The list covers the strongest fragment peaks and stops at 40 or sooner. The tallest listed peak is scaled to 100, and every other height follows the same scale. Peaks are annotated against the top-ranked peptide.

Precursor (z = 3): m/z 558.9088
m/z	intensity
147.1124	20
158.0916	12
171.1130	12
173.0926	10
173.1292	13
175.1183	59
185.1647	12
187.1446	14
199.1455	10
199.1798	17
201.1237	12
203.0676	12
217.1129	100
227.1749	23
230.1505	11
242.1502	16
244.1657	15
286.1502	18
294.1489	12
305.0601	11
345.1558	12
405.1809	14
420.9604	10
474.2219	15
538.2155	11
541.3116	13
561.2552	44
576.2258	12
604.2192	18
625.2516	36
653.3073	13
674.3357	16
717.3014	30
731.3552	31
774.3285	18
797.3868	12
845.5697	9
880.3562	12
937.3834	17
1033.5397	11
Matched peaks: y1 147.1124 | y2 294.1489 | y4 538.2155 | y5 625.2516 | b5 604.2192 | b6 717.3014 | b7 880.3562 | b8 937.3834 | y2-CH4SO 230.1505 | y3-H2O 405.1809 | y4-CH4SO 474.2219 | y6-CH4SO 674.3357 | y7-CH4SO 731.3552 | b6-CH4SO 653.3073 | a5 576.2258
Rank 1: GM(ox)DHFLYGLSDEM(ox)K (near certain)
Elemental formula: C72H107N17O25S2
Monoisotopic mass: 1673.7065 Da
Error: -1.2 ppm
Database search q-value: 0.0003
Protein match: Presequence protease, mitochondrial (PITRM1, Q5JRX3)
Measured neutral mass: 1673.705 Da

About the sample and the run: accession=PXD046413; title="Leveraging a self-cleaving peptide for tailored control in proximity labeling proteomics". Sample origin: Homo sapiens. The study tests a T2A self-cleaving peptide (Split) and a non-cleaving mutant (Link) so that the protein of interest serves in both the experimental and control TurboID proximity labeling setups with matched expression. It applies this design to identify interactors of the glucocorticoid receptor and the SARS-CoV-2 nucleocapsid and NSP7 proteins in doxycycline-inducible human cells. Recorded for this sample: material: cells; extract: streptavidin pull-down of biotinylated proteins. The digestion used trypsin. The instrument used was Q Exactive HF. Fragments with a clear isotope pattern were recalculated as singly charged ions.